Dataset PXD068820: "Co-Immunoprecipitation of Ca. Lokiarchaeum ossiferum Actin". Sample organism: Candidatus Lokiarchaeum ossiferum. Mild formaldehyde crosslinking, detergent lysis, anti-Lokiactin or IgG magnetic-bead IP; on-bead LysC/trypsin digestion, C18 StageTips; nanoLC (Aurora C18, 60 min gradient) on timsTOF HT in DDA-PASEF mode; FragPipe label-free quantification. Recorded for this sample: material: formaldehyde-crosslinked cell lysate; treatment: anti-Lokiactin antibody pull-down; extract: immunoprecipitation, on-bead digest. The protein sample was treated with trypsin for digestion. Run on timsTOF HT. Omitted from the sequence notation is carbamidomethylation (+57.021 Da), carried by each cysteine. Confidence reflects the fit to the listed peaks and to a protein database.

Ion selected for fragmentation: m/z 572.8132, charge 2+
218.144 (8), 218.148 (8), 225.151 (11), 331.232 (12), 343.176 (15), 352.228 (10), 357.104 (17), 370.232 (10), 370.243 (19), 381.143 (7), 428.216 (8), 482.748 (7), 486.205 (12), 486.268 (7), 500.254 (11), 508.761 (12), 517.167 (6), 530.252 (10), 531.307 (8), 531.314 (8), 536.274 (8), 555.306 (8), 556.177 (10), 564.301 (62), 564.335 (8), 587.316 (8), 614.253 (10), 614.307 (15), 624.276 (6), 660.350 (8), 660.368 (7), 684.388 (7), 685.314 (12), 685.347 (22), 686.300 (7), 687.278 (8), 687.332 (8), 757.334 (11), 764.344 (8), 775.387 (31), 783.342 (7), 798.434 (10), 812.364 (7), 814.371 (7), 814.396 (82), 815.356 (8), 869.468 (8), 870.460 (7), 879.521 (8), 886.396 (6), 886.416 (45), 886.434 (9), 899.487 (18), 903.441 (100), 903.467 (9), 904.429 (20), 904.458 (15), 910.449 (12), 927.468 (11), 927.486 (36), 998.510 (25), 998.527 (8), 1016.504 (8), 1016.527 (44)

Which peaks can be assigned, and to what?
218.148 [y(2)], 331.232 [y(3)], 531.314 [y(5)], 660.350 [y(6)], 775.387 [y(7)], 903.441 [y(8)], 1016.527 [y(9)], 508.761 [y(9)++], 370.243 [b(3)], 614.307 [b(5)], 685.347 [b(6)], 343.176 [b(6)++], 814.396 [b(7)], 927.486 [b(8)], 998.510 [b(9)], 886.416 [y(8)-NH3], 500.254 [y(9)-NH3++], 352.228 [b(3)-H2O], 910.449 [b(8)-NH3], 564.301 [prec-NH3++]

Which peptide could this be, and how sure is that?
KLQDEAELAK, 99%